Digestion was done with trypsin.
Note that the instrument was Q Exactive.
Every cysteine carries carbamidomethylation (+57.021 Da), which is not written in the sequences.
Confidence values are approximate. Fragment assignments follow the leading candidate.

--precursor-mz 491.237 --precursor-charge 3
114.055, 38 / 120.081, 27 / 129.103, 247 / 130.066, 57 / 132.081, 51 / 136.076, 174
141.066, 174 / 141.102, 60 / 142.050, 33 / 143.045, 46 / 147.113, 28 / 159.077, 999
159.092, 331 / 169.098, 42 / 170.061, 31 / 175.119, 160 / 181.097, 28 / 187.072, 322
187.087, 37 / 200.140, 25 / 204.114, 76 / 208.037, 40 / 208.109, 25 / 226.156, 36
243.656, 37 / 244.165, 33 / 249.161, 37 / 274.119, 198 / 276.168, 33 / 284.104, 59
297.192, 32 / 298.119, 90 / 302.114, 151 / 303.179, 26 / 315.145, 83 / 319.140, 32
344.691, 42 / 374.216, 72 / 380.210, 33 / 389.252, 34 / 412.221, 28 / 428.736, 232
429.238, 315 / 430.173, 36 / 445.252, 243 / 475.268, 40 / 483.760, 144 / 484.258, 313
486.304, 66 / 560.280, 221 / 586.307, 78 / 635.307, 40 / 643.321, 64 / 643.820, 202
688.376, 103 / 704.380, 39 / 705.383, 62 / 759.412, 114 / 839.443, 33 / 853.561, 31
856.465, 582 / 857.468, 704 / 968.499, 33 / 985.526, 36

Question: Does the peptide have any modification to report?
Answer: Modifications to report: none.

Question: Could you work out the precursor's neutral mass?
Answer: Mass (neutral) 1470.689 Da, computed as (m/z − 1.00728) × 3.

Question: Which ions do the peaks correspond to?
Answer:
  175.119 y1 +R
  303.179 y2 +Q
  374.216 y3 +A
  445.252 y4 +A
  560.280 y5 +D
  688.376 y6 +K
  344.691 y6 2+
  759.412 y7 +A
  380.210 y7 2+
  856.465 y8 +P
  428.736 y8 2+
  643.321 y11 2+ +DWQ
  187.072 b2 +DA
  839.443 y8-NH3
  483.760 y9-H2O 2+
  484.258 y9-NH3 2+
  159.077 a2
  141.102 int PA-CO
  169.098 int PA
  200.140 int AK
  274.119 int DW-CO
  297.192 int PAK
  302.114 int DW
  315.145 int WQ
  412.221 int PAKD
  430.173 int DWQ
  159.092 W immonium

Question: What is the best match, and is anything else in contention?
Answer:
  DADWQPAKDAAQR [99%]

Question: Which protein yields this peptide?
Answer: Bacteriocin (VL15_28565, A0A0J5WL10, Burkholderia cepacia), residues 98 to 110; the same sequence is also encoded elsewhere (other genes: 14).

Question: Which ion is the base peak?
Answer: Identity of m/z 159.077: a2 - the first 2 residues (DA), charge 1+, minus CO.

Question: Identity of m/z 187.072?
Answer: Peak at m/z 187.072, assigned b2: the first 2 residues (DA), charge 1+.

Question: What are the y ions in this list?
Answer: y1, y2, y3, y4, y5, y6, y7, y8 and y11.